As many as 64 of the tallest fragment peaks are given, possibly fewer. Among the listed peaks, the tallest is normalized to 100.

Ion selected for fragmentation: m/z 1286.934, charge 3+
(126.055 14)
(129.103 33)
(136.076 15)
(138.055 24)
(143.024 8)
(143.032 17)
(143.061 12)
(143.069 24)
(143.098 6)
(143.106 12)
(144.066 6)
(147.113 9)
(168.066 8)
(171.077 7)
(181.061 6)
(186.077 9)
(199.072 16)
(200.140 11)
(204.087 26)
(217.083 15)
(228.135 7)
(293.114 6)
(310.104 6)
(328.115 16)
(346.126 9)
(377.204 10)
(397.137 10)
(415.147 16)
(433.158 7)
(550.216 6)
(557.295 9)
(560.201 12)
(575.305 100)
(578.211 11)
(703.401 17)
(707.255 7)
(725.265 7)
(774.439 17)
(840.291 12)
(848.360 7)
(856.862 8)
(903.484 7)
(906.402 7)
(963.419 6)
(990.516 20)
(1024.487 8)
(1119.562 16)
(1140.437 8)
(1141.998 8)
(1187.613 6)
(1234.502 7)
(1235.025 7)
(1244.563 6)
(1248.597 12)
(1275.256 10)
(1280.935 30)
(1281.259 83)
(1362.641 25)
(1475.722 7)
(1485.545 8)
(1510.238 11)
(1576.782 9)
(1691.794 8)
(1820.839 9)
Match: ESESYEN(deam)GKDETDKVVNIEDTLNEESEAKPTTEK 99%
Mods: deamidation on N7
Chemical formula: C159H252N40O71
Calculated monoisotopic mass: 3857.7338 Da
Cleavages seen: 24 of 33
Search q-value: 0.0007
Order not fixed by the main ion series: E1-S2, Y5-E6, G8-D10, E11-D13, K14-V15, P30-T31, T32-E33
Labelled peaks:
(126.055 14) [?]
(129.103 33) [y1-H2O]
(136.076 15) [immonium Y]
(138.055 24) [?]
(143.024 8) [?]
(143.032 17) [?]
(143.061 12) [?]
(143.069 24) [?]
(143.098 6) [?]
(143.106 12) [?]
(144.066 6) [?]
(147.113 9) [y1]
(168.066 8) [?]
(171.077 7) [?]
(181.061 6) [?]
(186.077 9) [?]
(199.072 16) [b2-H2O]
(200.140 11) [internal AK]
(204.087 26) [?]
(217.083 15) [b2]
(228.135 7) [internal NI]
(293.114 6) [internal YE]
(310.104 6) [?]
(328.115 16) [b3-H2O]
(346.126 9) [b3]
(377.204 10) [y3]
(397.137 10) [?]
(415.147 16) [b4-H2O]
(433.158 7) [b4]
(550.216 6) [?]
(557.295 9) [y5-H2O]
(560.201 12) [?]
(575.305 100) [y5]
(578.211 11) [b5-H2O]
(703.401 17) [y6]
(707.255 7) [b6-H2O]
(725.265 7) [b6]
(774.439 17) [y7]
(840.291 12) [b7]
(848.360 7) [?]
(856.862 8) [b15++]
(903.484 7) [y8]
(906.402 7) [b16++]
(963.419 6) [b17++]
(990.516 20) [y9]
(1024.487 8) [y18++]
(1119.562 16) [y10]
(1140.437 8) [b10]
(1141.998 8) [b20++]
(1187.613 6) [y21++]
(1234.502 7) [?]
(1235.025 7) [?]
(1244.563 6) [?]
(1248.597 12) [y11]
(1275.256 10) [?]
(1280.935 30) [?]
(1281.259 83) [prec-NH3+++]
(1362.641 25) [y12]
(1475.722 7) [y13]
(1485.545 8) [b13]
(1510.238 11) [y27++]
(1576.782 9) [y14]
(1691.794 8) [y15]
(1820.839 9) [y16]

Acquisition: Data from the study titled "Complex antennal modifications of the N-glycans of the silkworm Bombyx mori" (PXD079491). The sample under study is from Bombyx mori. The sample: extract: HILIC glycopeptide enrichment, trypsin in-solution digest. The protease used was trypsin. MS instrument: Q Exactive HF | fragmentation: HCD.